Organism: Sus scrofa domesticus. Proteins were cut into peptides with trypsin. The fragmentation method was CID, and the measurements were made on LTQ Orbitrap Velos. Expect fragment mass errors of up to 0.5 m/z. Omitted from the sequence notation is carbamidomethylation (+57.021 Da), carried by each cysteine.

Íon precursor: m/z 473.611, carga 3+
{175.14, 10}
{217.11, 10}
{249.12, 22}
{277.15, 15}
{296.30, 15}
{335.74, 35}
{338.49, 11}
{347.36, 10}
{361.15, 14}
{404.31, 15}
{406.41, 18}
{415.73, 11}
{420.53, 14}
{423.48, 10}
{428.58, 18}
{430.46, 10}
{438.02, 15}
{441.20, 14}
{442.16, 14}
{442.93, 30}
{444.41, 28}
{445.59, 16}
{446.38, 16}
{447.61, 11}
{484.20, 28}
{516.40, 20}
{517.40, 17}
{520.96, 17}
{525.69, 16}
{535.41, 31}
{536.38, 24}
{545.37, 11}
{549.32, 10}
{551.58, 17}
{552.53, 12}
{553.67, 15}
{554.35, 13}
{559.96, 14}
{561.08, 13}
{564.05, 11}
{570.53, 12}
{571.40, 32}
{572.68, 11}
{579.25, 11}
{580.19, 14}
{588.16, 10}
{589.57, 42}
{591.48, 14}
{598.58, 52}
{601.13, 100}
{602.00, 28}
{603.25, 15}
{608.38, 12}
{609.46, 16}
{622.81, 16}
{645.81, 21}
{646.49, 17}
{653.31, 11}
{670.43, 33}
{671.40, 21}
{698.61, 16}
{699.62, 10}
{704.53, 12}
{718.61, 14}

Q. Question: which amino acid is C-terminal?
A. It is lysine (K).

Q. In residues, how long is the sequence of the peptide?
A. Length: 11 residues.

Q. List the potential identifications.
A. KLHNDLYFIKK
Conf.: 99%

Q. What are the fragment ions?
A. b6 2+ or b3-H2O (361.15) | y6 2+ (406.41) | b7 2+ (442.93) | b8 2+ (516.40) | y8 2+ (520.96) | y4 (535.41) | y9 2+ (589.57) | b5 (608.38)